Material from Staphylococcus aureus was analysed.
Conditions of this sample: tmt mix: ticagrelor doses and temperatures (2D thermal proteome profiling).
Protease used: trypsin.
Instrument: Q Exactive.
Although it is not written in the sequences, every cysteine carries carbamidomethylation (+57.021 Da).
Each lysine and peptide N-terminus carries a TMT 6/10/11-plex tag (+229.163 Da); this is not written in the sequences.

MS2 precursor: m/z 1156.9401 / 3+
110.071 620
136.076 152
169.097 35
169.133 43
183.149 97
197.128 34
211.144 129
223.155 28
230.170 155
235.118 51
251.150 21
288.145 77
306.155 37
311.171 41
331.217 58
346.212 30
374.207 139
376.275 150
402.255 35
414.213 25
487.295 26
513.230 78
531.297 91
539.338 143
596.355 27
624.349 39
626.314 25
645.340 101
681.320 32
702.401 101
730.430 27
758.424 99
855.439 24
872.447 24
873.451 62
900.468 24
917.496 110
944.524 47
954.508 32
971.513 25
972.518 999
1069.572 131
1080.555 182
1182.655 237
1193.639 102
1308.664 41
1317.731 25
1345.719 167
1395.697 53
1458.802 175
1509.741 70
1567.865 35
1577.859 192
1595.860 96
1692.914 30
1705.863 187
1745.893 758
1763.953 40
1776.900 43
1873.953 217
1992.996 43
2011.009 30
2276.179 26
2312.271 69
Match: TAENLDVPIYLHPAPVNSDIYQSYYK
P(correct): 0.99
Formula: C155[13C]8H244N34[15N]2O47 | Matched intensity: 85% | Bonds covered: 23 of 25 | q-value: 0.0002 | Stretches of unproven order: P15-V16, Q22-S23
Fragment matches:
110.071 620 imm. H
136.076 152 imm. Y
169.097 35 int. PA
169.133 43 int. VP-CO
183.149 97 int. PI-CO
197.128 34 int. VP
211.144 129 int. PI
223.155 28 int. LH-CO
230.170 155 intact tag
235.118 51 int. HP
251.150 21 int. LH
288.145 77 n/a
306.155 37 int. HPA
311.171 41 int. PVN
331.217 58 b(1)
346.212 30 n/a
374.207 139 int. PIY
376.275 150 y(1)
402.255 35 b(2)
414.213 25 int. YLH
487.295 26 n/a
513.230 78 int. PVNSD
531.297 91 b(3)
539.338 143 y(2)
596.355 27 n/a
624.349 39 int. PIYLH
626.314 25 int. PVNSDI
645.340 101 b(4)
681.320 32 n/a
702.401 101 y(3)
730.430 27 a(5)
758.424 99 b(5)
855.439 24 b(6)-H2O
872.447 24 n/a
873.451 62 b(6)
900.468 24 y(5)-NH3
917.496 110 y(5)
944.524 47 a(7)
954.508 32 b(7)-H2O
971.513 25 n/a
972.518 999 b(7)
1069.572 131 b(8)
1080.555 182 y(6)
1182.655 237 b(9)
1193.639 102 y(7)
1308.664 41 y(8)
1317.731 25 a(10)
1345.719 167 b(10)
1395.697 53 y(9)
1458.802 175 b(11)
1509.741 70 y(10)
1567.865 35 a(12)
1577.859 192 b(12)-H2O
1595.860 96 b(12)
1692.914 30 b(13)
1705.863 187 y(12)
1745.893 758 n/a
1763.953 40 b(14)
1776.900 43 y(13)
1873.953 217 y(14)
1992.996 43 y(15)-H2O
2011.009 30 y(15)
2276.179 26 b(19)
2312.271 69 n/a